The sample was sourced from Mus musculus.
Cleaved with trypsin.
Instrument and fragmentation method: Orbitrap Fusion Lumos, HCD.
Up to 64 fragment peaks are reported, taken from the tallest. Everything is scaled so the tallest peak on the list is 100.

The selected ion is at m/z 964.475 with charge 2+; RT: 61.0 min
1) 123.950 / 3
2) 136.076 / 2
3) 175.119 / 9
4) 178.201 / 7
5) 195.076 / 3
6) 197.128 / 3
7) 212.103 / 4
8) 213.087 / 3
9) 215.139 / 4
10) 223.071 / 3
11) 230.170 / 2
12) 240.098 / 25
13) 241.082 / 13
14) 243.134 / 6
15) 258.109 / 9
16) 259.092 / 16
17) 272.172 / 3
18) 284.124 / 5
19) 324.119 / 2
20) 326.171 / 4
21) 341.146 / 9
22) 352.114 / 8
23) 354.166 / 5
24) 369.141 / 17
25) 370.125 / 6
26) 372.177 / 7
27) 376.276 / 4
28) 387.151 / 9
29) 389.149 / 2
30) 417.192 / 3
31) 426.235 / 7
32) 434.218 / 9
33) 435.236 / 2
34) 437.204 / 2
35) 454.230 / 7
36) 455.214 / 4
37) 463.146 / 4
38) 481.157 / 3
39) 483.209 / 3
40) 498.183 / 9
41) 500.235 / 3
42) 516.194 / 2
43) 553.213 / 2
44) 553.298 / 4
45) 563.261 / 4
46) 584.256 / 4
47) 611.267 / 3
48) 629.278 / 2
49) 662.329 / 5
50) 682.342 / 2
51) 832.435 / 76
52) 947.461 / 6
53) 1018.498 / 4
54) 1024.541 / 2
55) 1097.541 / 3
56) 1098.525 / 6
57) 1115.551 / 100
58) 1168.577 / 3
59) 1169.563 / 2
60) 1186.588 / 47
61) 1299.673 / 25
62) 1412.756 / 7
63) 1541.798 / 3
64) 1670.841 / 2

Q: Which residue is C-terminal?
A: The residue is arginine (R).

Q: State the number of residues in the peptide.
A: Residue count: 17.

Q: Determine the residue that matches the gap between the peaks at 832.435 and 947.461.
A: The spacing of 115.026 matches aspartate (D), whose residue mass is 115.027.

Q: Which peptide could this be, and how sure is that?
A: {"EQEELLAPADGIVEC(+57.02)VR": "99%"}

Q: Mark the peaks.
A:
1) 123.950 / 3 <none>
2) 136.076 / 2 <none>
3) 175.119 / 9 <y1>
4) 178.201 / 7 <none>
5) 195.076 / 3 <none>
6) 197.128 / 3 <none>
7) 212.103 / 4 <none>
8) 213.087 / 3 <none>
9) 215.139 / 4 <int EL-CO>
10) 223.071 / 3 <none>
11) 230.170 / 2 <none>
12) 240.098 / 25 <b2-H2O>
13) 241.082 / 13 <b2-NH3>
14) 243.134 / 6 <int EL>
15) 258.109 / 9 <b2>
16) 259.092 / 16 <int EE>
17) 272.172 / 3 <none>
18) 284.124 / 5 <int PAD>
19) 324.119 / 2 <none>
20) 326.171 / 4 <none>
21) 341.146 / 9 <int PADG>
22) 352.114 / 8 <none>
23) 354.166 / 5 <int EEL-H2O>
24) 369.141 / 17 <b3-H2O>
25) 370.125 / 6 <b3-NH3>
26) 372.177 / 7 <int EEL>
27) 376.276 / 4 <none>
28) 387.151 / 9 <b3>
29) 389.149 / 2 <int VEC(+57.02)>
30) 417.192 / 3 <y3-NH3>
31) 426.235 / 7 <none>
32) 434.218 / 9 <y3>
33) 435.236 / 2 <none>
34) 437.204 / 2 <none>
35) 454.230 / 7 <int PADGI>
36) 455.214 / 4 <none>
37) 463.146 / 4 <none>
38) 481.157 / 3 <none>
39) 483.209 / 3 <none>
40) 498.183 / 9 <b4-H2O>
41) 500.235 / 3 <int QEEL>
42) 516.194 / 2 <b4>
43) 553.213 / 2 <none>
44) 553.298 / 4 <int PADGIV>
45) 563.261 / 4 <y4>
46) 584.256 / 4 <none>
47) 611.267 / 3 <b5-H2O>
48) 629.278 / 2 <b5>
49) 662.329 / 5 <y5>
50) 682.342 / 2 <none>
51) 832.435 / 76 <y7>
52) 947.461 / 6 <y8>
53) 1018.498 / 4 <y9>
54) 1024.541 / 2 <none>
55) 1097.541 / 3 <y10-H2O>
56) 1098.525 / 6 <y10-NH3>
57) 1115.551 / 100 <y10>
58) 1168.577 / 3 <y11-H2O>
59) 1169.563 / 2 <y11-NH3>
60) 1186.588 / 47 <y11>
61) 1299.673 / 25 <y12>
62) 1412.756 / 7 <y13>
63) 1541.798 / 3 <y14>
64) 1670.841 / 2 <y15>

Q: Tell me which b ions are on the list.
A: b2, b3, b4 and b5.